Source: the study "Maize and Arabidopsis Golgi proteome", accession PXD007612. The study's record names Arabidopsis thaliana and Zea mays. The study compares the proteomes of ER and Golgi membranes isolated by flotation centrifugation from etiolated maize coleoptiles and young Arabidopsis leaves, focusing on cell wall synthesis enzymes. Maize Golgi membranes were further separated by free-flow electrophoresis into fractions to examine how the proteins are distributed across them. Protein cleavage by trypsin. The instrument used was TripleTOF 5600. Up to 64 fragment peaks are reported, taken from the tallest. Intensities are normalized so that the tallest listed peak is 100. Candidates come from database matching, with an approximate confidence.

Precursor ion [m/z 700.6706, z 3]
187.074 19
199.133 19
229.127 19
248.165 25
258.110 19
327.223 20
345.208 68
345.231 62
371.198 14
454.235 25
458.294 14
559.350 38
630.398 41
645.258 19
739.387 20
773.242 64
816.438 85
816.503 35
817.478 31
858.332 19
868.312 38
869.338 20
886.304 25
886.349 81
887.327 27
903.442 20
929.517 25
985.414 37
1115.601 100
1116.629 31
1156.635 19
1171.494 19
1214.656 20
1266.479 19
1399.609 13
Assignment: AM(ox)M(ox)DEYLVGEIDAATIPTK
Probability: 99%
Mods: oxidation on M2 and oxidation on M3
Formula: C90H146N20O33S2
Monoisotopic mass: 2098.9803 Da
Precursor neutral mass: 2098.990 Da
Marked peaks:
  187.07 int GE
  248.17 y2
  258.11 int DAA
  345.21 y3
  371.20 int IDAA
  458.29 y4
  559.35 y5
  630.40 y6
  773.24 b6
  816.44 y8
  858.33 a7
  868.31 b7-H2O
  886.35 b7
  929.52 y9
  985.41 b8
  1115.60 y11
  1171.49 b10
  1214.66 y12
  1399.61 b12